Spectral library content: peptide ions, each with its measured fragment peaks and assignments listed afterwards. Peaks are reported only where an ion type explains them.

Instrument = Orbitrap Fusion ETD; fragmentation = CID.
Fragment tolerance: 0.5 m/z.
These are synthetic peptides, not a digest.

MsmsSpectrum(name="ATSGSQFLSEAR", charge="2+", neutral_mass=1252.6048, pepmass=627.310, peaks={242.0: (4, "b_3-H2O"), 246.1: (9, "y_2"), 375.1: (13, "y_3"), 386.0: (4, "b_5-H2O"), 404.1: (4, "b_5"), 462.2: (66, "y_4"), 463.1: (7, "y_4 isotope"), 514.2: (10, "b_6-H2O"), 532.3: (62, "y_10-H2O++ or b_6"), 541.3: (66, "y_10++"), 575.2: (34, "y_5"), 576.3: (6, "y_5 isotope"), 591.9: (9, "y_11++"), 618.4: (100, "precursor-H2O++"), 661.3: (7, "b_7-H2O"), 679.2: (9, "b_7"), 722.3: (43, "y_6"), 723.3: (10, "y_6 isotope"), 774.2: (18, "b_8-H2O"), 792.3: (18, "b_8"), 793.3: (4, "b_8 isotope"), 850.3: (20, "y_7"), 861.3: (5, "b_9-H2O"), 879.3: (6, "b_9"), 937.4: (12, "y_8"), 990.3: (5, "b_10-H2O"), 994.4: (18, "y_9"), 995.3: (4, "y_9 isotope"), 1008.4: (6, "b_10"), 1061.4: (3, "b_11-H2O"), 1079.4: (5, "b_11"), 1081.4: (19, "y_10"), 1082.4: (6, "y_10 isotope")})
Match probability: 99%

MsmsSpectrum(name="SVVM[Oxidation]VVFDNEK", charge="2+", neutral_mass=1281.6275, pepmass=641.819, peaks={286.1: (7, "b_3"), 390.1: (13, "y_3"), 433.2: (13, "b_4"), 499.2: (7, "y_8++"), 505.2: (30, "y_4"), 506.2: (7, "y_4 isotope"), 514.2: (12, "b_5-H2O"), 532.2: (25, "b_5"), 548.6: (90, "y_9++"), 631.2: (24, "b_6"), 632.6: (100, "precursor-H2O++"), 652.2: (48, "y_5"), 653.2: (9, "y_5 isotope"), 751.3: (47, "y_6"), 752.3: (9, "y_6 isotope"), 778.3: (14, "b_7"), 850.3: (29, "y_7"), 893.4: (12, "b_8"), 894.3: (7, "b_8 isotope"), 997.3: (31, "y_8"), 998.4: (8, "y_8 isotope"), 1096.4: (13, "y_9")})
Match probability: 99%